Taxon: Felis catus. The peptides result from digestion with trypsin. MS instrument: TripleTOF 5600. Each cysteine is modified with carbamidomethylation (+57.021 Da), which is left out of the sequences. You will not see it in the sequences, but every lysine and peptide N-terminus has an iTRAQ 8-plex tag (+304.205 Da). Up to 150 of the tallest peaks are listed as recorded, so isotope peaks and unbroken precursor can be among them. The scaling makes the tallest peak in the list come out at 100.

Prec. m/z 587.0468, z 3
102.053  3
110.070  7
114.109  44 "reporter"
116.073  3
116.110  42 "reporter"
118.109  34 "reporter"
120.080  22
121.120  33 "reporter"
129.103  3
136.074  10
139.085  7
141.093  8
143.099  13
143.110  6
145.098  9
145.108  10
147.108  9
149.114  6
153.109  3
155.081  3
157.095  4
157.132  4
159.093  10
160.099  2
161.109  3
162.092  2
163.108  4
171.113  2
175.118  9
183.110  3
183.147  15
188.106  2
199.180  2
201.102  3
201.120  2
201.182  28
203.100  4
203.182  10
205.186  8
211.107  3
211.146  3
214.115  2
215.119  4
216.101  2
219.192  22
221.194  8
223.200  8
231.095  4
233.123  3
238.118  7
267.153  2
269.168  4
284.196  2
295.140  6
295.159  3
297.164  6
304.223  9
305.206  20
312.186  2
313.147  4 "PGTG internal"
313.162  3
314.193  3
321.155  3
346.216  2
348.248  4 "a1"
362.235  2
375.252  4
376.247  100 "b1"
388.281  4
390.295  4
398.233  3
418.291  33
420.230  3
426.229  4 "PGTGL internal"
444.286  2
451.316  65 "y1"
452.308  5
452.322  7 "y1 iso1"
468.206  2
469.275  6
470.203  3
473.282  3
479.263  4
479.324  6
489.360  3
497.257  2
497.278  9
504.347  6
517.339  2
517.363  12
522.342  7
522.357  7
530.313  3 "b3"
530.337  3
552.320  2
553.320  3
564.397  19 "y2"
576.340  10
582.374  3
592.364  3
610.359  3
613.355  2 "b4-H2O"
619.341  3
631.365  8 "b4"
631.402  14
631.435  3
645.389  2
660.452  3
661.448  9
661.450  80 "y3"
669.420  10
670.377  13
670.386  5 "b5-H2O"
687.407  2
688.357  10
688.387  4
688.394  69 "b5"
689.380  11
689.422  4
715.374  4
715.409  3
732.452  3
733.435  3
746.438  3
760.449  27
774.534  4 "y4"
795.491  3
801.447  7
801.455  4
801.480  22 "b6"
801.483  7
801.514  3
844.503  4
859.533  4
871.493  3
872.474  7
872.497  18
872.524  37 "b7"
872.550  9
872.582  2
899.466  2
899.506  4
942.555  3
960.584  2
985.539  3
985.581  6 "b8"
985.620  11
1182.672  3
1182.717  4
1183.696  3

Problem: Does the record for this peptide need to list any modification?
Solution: No, nothing to report.

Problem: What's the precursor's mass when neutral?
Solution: 1758.119 Da, where the mass equals 3 times (m/z − 1.00728).

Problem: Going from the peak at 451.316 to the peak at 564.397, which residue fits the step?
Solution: Gap: 113.081 | Match: leucine or isoleucine (L/I) | Residue mass: 113.084

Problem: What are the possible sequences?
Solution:
- APGTGLALLPLK (99%)

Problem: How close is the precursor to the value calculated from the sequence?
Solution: The mass error is -2.4 ppm, as the calculated m/z is 587.0482.

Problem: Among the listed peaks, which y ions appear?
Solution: y1, y2, y3 and y4.

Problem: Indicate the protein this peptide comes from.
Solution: Epiplakin 1 (EPPK1, A0ABI7VST6), residues 224 to 235.

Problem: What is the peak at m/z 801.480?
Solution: mz=801.480; ion=b6; description=the first 6 residues (APGTGL), charge 1+